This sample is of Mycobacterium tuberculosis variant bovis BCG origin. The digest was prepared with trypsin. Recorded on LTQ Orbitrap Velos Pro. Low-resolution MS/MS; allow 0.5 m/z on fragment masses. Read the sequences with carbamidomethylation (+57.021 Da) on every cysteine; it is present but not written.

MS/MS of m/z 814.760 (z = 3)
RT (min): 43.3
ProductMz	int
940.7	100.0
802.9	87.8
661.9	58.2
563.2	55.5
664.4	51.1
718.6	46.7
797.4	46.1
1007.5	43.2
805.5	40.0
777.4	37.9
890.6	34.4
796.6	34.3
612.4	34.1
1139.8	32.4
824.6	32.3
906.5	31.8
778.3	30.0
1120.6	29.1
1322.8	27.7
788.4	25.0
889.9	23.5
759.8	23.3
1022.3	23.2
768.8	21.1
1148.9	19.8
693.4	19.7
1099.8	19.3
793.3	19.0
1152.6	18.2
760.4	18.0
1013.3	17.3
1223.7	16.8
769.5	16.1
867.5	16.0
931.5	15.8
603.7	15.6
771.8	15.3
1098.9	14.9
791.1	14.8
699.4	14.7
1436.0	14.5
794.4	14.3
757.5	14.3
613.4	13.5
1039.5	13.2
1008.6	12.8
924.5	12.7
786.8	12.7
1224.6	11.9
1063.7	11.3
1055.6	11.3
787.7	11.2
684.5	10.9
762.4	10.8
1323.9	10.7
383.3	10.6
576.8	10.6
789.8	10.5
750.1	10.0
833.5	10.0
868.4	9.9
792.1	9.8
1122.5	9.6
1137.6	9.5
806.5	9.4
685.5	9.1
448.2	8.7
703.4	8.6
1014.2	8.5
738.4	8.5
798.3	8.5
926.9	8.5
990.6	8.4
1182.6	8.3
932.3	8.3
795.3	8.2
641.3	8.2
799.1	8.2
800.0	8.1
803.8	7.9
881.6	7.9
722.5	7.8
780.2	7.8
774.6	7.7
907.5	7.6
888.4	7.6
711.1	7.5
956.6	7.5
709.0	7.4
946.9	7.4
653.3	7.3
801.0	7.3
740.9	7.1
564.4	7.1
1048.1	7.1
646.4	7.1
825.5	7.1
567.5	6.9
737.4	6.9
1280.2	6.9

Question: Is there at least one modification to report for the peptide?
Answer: None to report.

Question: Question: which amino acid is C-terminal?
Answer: K, lysine.

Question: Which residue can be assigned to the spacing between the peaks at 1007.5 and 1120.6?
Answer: A gap of 113.1 fits leucine or isoleucine (L/I), residue mass 113.1.

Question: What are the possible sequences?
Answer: QAVTPADAIGDIAVITELTDDSVK
Certainty: 0.99

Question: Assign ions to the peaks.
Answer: 940.7 is b19++; 661.9 is b14++; 563.2 is y5; 664.4 is y6; 718.6 is b15++; 1007.5 is y9; 777.4 is y7; 612.4 is b13++; 1139.8 is b23-H2O++; 824.6 is b17-H2O++; 906.5 is y8; 1120.6 is y10; 1322.8 is b14; 788.4 is y15++; 1022.3 is y20++; 1148.9 is b23++ or y23-H2O++; 1152.6 is b12; 1223.7 is b13; 867.5 is b9; 1436.0 is b15; 1039.5 is b11; 1008.6 is y9 isotope; 924.5 is b10; 1224.6 is b13 isotope; 1055.6 is b21++; 1323.9 is b14 isotope; 576.8 is b12++; 833.5 is b17++; 868.4 is b9 isotope; 1122.5 is y22++; 448.2 is y4; 888.4 is y8-H2O; 564.4 is y5 isotope; 737.4 is b8-NH3

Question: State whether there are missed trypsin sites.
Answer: None were missed.